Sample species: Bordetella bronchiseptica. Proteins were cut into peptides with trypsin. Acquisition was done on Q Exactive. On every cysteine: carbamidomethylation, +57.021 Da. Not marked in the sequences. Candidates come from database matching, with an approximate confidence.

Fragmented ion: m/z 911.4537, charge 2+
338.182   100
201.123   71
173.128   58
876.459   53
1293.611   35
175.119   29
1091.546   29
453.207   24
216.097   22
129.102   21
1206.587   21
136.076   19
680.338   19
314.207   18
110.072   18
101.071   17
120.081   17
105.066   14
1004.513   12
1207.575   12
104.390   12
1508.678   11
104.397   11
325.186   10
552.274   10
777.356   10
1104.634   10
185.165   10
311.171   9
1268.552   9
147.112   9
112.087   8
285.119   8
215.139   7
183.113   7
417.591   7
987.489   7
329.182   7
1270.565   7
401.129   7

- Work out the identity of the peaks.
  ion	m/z
y1 +R	175.119
y2 +Y	338.182
y3 +D	453.207
y4 +V	552.274
y5 +Q	680.338
y7 +PV	876.459
y8 +Q	1004.513
y9 +S	1091.546
y10 +N(deam)	1206.587
y11 +S	1293.611
y13 +SQ	1508.678
b2 +SL	201.123
b3 +I	314.207
y8-NH3	987.489
b2-H2O	183.113
a2	173.128
int. SQ	216.097
int. ISQ-H2O	311.171
int. QPV	325.186
int. ISQ	329.182
imm(Q)	101.071
imm(R-NH3)	112.087
imm(Y)	136.076

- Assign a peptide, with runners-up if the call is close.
  SLISQSN(deam)SQPVQVDYR
Conf.: 0.99

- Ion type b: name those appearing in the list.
  b2 and b3.

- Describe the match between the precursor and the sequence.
  The calculated m/z equals 911.4525; accordingly, the error equals +1.3 ppm.

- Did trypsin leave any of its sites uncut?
  No missed sites.

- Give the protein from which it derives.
  Toluene tolerance protein Ttg2D (ttg2D, A0ABR4RKD7), residues 143 to 158.